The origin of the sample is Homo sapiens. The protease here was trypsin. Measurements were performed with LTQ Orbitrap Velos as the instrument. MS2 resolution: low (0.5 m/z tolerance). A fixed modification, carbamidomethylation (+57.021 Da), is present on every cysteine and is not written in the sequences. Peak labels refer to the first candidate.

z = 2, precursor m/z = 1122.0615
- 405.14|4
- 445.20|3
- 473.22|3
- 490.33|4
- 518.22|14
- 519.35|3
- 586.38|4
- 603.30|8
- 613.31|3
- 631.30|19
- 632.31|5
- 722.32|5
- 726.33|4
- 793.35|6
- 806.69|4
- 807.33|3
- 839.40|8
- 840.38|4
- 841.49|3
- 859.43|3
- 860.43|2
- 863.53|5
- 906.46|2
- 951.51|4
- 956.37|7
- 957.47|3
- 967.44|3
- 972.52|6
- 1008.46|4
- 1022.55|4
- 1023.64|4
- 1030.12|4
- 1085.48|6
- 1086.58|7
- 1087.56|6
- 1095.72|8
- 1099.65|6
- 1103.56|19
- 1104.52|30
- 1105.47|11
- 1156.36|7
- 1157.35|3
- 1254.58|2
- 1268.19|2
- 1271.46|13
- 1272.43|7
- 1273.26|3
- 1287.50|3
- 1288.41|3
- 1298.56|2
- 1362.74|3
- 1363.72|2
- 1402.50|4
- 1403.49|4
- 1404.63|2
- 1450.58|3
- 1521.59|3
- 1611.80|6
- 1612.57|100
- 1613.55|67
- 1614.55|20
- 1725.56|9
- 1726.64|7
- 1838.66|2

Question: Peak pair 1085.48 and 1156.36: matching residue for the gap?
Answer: A residue mass of 71.04, that of alanine (A), matches the observed gap of 70.88.

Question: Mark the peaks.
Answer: 405.14: b_4 | 445.20: y_3 | 490.33: a_5 | 518.22: b_5 | 519.35: b_5 iso1 | 603.30: a_6 | 613.31: b_6-H2O | 631.30: b_6 | 632.31: b_6 iso1 | 722.32: y_5 | 793.35: y_6 | 841.49: b_8 | 863.53: y_14++ | 956.37: y_7 | 957.47: y_7 iso1 | 972.52: b_9 | 1085.48: y_8 | 1086.58: y_18++ | 1156.36: y_9 | 1157.35: y_9 iso1 | 1271.46: y_10 | 1272.43: y_10 iso1 | 1287.50: b_12 | 1288.41: b_12 iso1 | 1402.50: y_11 | 1403.49: y_11 iso1 | 1450.58: b_13 | 1521.59: b_14 | 1612.57: y_13 | 1613.55: y_13 iso1 | 1725.56: y_14 | 1726.64: y_14 iso1

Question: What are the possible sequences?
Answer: AIGYLIPLMDAEYANYYTR(+6.02)
Reliability: 99%